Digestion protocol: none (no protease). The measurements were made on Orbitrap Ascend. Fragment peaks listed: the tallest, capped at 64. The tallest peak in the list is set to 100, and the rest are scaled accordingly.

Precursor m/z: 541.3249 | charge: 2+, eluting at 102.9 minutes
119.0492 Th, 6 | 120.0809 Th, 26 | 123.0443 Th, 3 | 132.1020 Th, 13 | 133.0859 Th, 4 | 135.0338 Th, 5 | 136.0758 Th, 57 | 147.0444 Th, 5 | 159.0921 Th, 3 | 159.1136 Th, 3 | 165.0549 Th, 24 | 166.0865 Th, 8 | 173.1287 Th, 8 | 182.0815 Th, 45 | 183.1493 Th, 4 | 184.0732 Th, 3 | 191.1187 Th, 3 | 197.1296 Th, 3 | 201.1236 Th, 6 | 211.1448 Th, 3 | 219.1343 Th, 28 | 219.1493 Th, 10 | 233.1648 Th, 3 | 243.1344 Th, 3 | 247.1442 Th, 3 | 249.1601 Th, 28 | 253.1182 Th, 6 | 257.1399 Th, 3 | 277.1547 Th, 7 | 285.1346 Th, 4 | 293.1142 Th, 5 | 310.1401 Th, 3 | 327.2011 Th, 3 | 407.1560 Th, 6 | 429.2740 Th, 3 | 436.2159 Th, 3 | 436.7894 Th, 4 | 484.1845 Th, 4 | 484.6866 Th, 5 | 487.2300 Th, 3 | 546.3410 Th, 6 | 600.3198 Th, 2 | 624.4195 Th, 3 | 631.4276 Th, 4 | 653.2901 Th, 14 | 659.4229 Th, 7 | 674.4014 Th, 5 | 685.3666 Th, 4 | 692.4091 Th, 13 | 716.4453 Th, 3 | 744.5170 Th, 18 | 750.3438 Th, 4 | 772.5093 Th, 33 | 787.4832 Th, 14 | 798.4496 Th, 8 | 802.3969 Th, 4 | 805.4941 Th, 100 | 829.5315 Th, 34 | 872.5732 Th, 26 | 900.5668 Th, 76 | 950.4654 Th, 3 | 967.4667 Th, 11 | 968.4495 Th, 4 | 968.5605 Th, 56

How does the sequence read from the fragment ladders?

Neutral mass 1080.635 Da (precursor m/z 541.3249, 2+).

Reading the y ions from the C-terminus, with water plus a proton (19.018) as the start:
y1 182.0815: +163.0637 = Y
y2 253.1182: +71.0367 = A
y3 310.1401: +57.0219 = G
y ion 692.4091: +382.2690 = a gap, not read here
y ion 805.4941: +113.0850 = L/I
y ion 968.5605: +163.0664 = Y
From: last y ion; to: whole peptide (MH+); difference: 113.08 = L/I

b series, read from the N-terminus, beginning at a proton (1.007):
b2 277.1547: +276.1474 = a gap consistent with L/I + Y
b4 546.3410: +269.1863 = a gap consistent with L/I + R
b5 659.4229: +113.0819 = L/I
b6 772.5093: +113.0864 = L/I
b7 829.5315: +57.0222 = G
b8 900.5668: +71.0353 = A
The gap from the last b ion to the whole peptide (MH+, less water) is 163.07, which corresponds to Y

Between the cleavages of b 546.3410 and y 692.4091, by the precursor mass: 156.10 = R

The peptide that matches is IYIRLLGAY, with a calculated mass of 1080.633 Da. The ladders do not distinguish L from I.

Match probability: 0.99
Fragment matches: [(805.49, "y7"), (900.57, "b8"), (136.08, "Y immonium"), (968.56, "y8"), (182.08, "y1"), (829.53, "b7"), (772.51, "b6"), (249.16, "a2"), (872.57, "a8"), (744.52, "a6"), (692.41, "y6"), (659.42, "b5"), (277.15, "b2"), (253.12, "y2"), (546.34, "b4"), (631.43, "a5"), (310.14, "y3")]